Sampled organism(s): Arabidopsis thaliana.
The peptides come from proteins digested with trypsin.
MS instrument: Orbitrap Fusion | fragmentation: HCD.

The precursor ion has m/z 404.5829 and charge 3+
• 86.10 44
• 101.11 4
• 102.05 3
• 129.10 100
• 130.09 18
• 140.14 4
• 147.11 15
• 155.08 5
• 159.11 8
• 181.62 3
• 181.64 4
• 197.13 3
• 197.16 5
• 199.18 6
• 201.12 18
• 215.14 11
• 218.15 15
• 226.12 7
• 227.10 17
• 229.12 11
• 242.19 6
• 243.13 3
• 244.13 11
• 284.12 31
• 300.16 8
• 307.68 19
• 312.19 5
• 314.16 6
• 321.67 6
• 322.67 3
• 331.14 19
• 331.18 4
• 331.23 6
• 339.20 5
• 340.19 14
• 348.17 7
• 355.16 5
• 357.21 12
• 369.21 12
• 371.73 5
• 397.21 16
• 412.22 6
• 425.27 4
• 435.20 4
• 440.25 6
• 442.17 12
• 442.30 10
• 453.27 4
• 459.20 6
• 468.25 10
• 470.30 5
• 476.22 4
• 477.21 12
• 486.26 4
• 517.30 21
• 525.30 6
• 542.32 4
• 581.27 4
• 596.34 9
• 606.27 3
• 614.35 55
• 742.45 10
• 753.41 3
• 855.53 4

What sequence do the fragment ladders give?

Neutral mass 1210.727 Da (precursor m/z 404.5829, 3+).

Beginning at water plus a proton (19.018), read the y ions from the C-terminus:
y1 147.11: +128.09 = K
y2 218.15: +71.04 = A
y3 331.23: +113.08 = L/I
y 517.30: +186.07 = a gap, perhaps W, or A + D, or E + G
y 614.35: +97.05 = P
y 742.45: +128.10 = K
y 855.53: +113.08 = L/I
Subtract the last y ion from the whole peptide (MH+): 356.20 = a gap, not read here

The b ions, taken from the N-terminus, build up from a proton (1.007):
b2 244.13: +243.12 = a gap, perhaps D + K, or R + S
b3 357.21: +113.08 = L/I
b4 470.30: +113.09 = L/I

Sequence with mass gaps: [243.12]LLKP[186.07]LAK. Leu and Ile weigh the same, so both are written L.

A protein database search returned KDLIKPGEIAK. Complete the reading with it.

KD weighs 243.122, for the gap of 243.12.
GE weighs 186.064, for the gap of 186.07.
The whole peptide comes to 1210.729 Da, against 1210.727 measured.

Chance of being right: 99%
Ion assignments: 129.10 [y1-H2O], 614.35 [y6], 86.10 [imm L/I], 284.12 [int PGE], 517.30 [y5], 307.68 [y6++], 201.12 [y2-NH3], 130.09 [y1-NH3], 227.10 [b2-NH3], 397.21 [int PGEI], 147.11 [y1], 218.15 [y2], 340.19 [b3-NH3], 357.21 [b3], 229.12 [int DL], 244.13 [b2], 215.14 [int EI-CO], 742.45 [y7], 468.25 [int PGEIA], 442.30 [a4], 596.34 [y6-H2O], 300.16 [int GEI], 226.12 [b2-H2O], 331.23 [y3], 242.19 [int IK], 412.22 [int KPGE], 470.30 [b4], 371.73 [y7++], 155.08 [int PG], 339.20 [b3-H2O], 855.53 [y8], 453.27 [b4-NH3], 542.32 [y10++], 101.11 [a1], 102.05 [imm E], 243.13 [int EI]